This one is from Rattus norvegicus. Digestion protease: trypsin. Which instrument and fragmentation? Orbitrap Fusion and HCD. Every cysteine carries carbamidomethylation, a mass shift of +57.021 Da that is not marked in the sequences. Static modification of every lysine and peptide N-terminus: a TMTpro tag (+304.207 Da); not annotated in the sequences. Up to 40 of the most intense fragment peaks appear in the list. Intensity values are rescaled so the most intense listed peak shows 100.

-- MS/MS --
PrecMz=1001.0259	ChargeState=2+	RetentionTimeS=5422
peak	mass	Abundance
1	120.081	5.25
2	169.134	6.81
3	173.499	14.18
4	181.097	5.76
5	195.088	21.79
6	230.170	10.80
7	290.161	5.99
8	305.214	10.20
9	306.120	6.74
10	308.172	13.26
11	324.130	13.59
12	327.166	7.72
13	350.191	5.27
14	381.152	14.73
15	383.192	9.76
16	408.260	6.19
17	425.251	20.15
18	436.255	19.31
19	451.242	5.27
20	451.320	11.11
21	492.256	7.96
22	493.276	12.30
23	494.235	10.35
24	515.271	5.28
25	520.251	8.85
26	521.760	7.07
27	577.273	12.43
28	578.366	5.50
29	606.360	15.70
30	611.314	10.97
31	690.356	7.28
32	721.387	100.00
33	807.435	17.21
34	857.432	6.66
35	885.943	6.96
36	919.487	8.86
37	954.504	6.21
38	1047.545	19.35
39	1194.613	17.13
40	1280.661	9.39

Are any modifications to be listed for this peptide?
The answer is no.

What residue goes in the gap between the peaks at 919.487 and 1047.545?
For a gap of 128.058, the match is glutamine (Q), with residue mass 128.059.

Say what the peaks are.
y4 at 425.251; y6 at 611.314; y8 at 807.435; y9 at 954.504; y12 at 1280.661; b1 at 436.255; b2 at 493.276; b3 at 606.360; b4 at 721.387; b6 at 919.487; b7 at 1047.545; b8 at 1194.613; b13^2 at 857.432; b14^2 at 885.943; a1 at 408.260; a3 at 578.366; int. HG at 195.088; int. GEH-H2O at 306.120; int. HGI at 308.172; int. GEH at 324.130; int. PTQ at 327.166; int. GEHG at 381.152; int. GLDP at 383.192; int. PVGEH at 520.251; int. PVGEHG at 577.273; imm. F at 120.081; whole tag at 305.214

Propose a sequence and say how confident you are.
MGLDPTQFPVGEHGIV
Reliability: firm, 99%

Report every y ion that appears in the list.
y4, y6, y8, y9 and y12.

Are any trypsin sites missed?
The peptide contains none.